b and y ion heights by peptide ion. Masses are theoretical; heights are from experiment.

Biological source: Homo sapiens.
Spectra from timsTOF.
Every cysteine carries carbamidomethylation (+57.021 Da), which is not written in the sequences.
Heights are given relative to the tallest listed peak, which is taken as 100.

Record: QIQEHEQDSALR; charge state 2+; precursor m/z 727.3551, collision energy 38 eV
446.272 44 y4
689.358 100 y6
765.353 75 b6
818.400 45 y7
955.459 34 y8
1008.438 37 b8
1084.502 61 y9
1212.560 73 y10

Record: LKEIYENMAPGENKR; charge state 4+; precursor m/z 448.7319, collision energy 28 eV
303.214 65 y2
371.229 64 b3
386.209 64 y7 2+
417.257 45 y3
546.299 71 y4
603.321 45 y5
647.376 10 b5
700.374 83 y6
771.411 54 y7
776.419 100 b6
890.462 28 b7
902.451 43 y8
1016.494 30 y9

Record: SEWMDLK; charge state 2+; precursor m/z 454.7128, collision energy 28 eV
260.197 33 y2
375.224 33 y3
403.161 23 b3
506.264 100 y4
534.202 29 b4
692.344 63 y5
821.386 41 y6

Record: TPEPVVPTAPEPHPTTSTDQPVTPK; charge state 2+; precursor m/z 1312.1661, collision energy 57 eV
524.271 78 b5
541.334 97 y5
623.340 100 b6
669.393 25 y6
892.477 37 b9
1118.573 43 b11
1352.684 11 b13